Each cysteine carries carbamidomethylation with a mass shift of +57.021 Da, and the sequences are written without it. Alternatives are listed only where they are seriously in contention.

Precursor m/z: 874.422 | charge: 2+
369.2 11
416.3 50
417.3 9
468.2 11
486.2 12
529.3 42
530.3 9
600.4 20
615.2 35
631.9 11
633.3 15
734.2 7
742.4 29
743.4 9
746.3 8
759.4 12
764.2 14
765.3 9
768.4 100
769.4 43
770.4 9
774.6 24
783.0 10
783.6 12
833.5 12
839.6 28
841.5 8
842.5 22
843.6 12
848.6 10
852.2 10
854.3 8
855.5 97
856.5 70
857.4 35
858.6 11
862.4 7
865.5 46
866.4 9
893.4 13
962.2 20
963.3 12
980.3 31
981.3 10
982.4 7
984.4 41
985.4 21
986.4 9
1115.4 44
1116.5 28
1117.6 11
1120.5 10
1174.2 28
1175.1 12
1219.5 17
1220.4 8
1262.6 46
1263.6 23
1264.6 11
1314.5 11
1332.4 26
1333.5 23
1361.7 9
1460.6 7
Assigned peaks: {"416.3": "y3 +QLR", "529.3": "y4 +I", "600.4": "y5 +A", "768.4": "y7 +PA", "855.5": "y8 +S", "984.4": "y9 +E", "1115.4": "y10 +M", "1262.6": "y11 +M[+15.9949]", "631.9": "y11^2", "1361.7": "y12 +V", "774.6": "y14^2 +AD", "486.2": "b5", "633.3": "b6 +M[+15.9949]", "764.2": "b7 +M", "893.4": "b8 +E", "980.3": "b9 +S", "1219.5": "b12 +PAA", "1332.4": "b13 +I", "1460.6": "b14 +Q", "468.2": "b5-H2O", "615.2": "b6-H2O", "746.3": "b7-H2O", "1314.5": "b13-H2O", "865.5": "parent-H2O^2", "417.3": "y3 M+1", "530.3": "y4 M+1", "765.3": "b7 M+1", "769.4": "y7 M+1", "981.3": "b9 M+1", "985.4": "y9 M+1", "1116.5": "y10 M+1", "1220.4": "b12 M+1", "1263.6": "y11 M+1", "1333.5": "b13 M+1"}
Best candidate: EAADVM[+15.9949]MESPAAIQLR
Assignment confidence: 0.99
Chemical formula: C72H122N20O26S2
Monoisotopic mass: 1746.8281 Da
Matched intensity: 67%
Neutral mass: 1746.829 Da
Order not shown by the fragments: E1-A2, A3-D4, P10-A11, L15-R16

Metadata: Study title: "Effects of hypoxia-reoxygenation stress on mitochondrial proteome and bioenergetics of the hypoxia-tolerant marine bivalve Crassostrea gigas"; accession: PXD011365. Sample source (organism): Magallana gigas. Conditions of this sample: material: gill mitochondria; extract: phosphoprotein-enriched mitochondrial proteins. The proteins underwent trypsin digestion. The fragment scans are low resolution (about ±0.5 m/z).